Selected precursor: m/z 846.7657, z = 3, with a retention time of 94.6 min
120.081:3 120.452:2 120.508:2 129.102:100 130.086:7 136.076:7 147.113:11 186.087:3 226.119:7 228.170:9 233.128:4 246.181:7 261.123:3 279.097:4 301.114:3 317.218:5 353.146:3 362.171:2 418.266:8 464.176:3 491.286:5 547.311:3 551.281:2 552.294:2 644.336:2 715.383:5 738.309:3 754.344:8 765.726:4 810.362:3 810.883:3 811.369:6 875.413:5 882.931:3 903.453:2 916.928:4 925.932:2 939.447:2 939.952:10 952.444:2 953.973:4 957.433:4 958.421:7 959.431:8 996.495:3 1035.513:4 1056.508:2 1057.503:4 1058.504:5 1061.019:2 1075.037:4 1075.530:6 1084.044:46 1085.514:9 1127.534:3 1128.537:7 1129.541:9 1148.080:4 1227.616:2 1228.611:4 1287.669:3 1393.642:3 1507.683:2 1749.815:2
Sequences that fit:
1) GSVKPYTNFDAERDALNIETAVK (99%)
PTMs: none | Formula: C111H176N30O38 | Share of listed intensity explained: 64% | Backbone bonds with an ion: 13 of 22 | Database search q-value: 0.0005 | Species: Mus musculus
Ions assigned: imm F 120.081; y1-H2O 129.102; y1-NH3 130.086; imm Y 136.076; y1 147.113; b3-H2O 226.119; y2-H2O 228.170; y2 246.181; y3 317.218; internal-PYT 362.171; y4 418.266; y5 547.311; y13++ 715.383; internal-PYTNFD 738.309; y20+++ 765.726; b16++ 882.931; y16++ 903.453; b17++ 939.952; y17++ 953.973; b18++ 996.495; y18++ 1035.513; b19++ 1061.019; y19-H2O++ 1075.037; y19-NH3++ 1075.530; y19++ 1084.044; y20++ 1148.080

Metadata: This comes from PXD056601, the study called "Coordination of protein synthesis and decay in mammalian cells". This sample is of Mus musculus origin. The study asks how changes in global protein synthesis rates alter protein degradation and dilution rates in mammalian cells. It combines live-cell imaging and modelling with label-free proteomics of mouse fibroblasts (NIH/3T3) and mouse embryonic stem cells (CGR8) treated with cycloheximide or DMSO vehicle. Protease used: trypsin. Peptides were fragmented with HCD and the spectra were recorded on Orbitrap Exploris 480.